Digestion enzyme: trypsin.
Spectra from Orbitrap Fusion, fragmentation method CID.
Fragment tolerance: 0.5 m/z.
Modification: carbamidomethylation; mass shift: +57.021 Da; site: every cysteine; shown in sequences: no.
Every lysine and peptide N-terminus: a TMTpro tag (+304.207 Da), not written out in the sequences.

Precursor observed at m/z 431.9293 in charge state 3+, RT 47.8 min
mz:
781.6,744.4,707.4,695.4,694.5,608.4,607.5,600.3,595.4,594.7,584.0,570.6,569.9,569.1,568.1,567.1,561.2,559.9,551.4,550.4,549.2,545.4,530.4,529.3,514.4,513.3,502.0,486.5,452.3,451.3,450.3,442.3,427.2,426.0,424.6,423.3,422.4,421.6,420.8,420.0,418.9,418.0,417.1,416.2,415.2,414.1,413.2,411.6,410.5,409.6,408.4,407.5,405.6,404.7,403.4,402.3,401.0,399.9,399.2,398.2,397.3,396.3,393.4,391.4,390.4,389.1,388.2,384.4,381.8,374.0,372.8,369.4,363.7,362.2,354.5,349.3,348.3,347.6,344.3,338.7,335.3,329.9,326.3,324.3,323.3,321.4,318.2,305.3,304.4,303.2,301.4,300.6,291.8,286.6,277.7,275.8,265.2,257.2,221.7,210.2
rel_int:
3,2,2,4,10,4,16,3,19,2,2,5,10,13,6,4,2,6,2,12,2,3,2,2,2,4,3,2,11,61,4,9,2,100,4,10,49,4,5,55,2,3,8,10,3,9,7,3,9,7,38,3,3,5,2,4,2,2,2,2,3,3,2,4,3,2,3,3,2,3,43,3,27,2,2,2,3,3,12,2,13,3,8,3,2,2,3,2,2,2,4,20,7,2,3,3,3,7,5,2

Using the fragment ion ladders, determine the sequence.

Precursor m/z 431.9293, charge 3+, neutral mass 1292.766 Da.

The y-ion series, read from the C-terminus, with a start of 19.018 (water plus a proton):
y1 451.3: +432.3 = K(+304.21)
y2 550.4: +99.1 = V
y3 607.5: +57.1 = G
y4 694.5: +87.0 = S
y5 781.6: +87.1 = S
From the last y ion to the intact peptide (MH+): 512.2 = tentatively A + H, after taking off the terminal +304.21, order unknown

The b series is read from the N-terminus and starts from a proton (1.007):
b1 442.3: +441.3 = H with the terminal +304.21
b2 513.3: +71.0 = A
b3 600.3: +87.0 = S
b5 744.4: +144.1 = tentatively G + S, order unknown
What remains between the final b ion and the whole peptide (MH+, less water)? 531.4 = tentatively K(+304.21) + V, order unknown

The spectrum matches HASSGVK, whose calculated mass is 1292.770 Da.

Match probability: 0.99
Assigned peaks:
m/z 300.6: b3²⁺
m/z 335.3: b4-H2O²⁺
m/z 344.3: b4²⁺
m/z 363.7: b5-H2O²⁺
m/z 372.8: b5²⁺
m/z 422.4: b6²⁺
m/z 426.0: p-H2O³⁺
m/z 442.3: b1
m/z 451.3: y1
m/z 452.3: y1 iso1
m/z 513.3: b2
m/z 514.4: b2 iso1
m/z 550.4: y2
m/z 551.4: y2 iso1
m/z 600.3: b3
m/z 607.5: y3
m/z 608.4: y3 iso1
m/z 694.5: y4
m/z 695.4: y4 iso1
m/z 744.4: b5
m/z 781.6: y5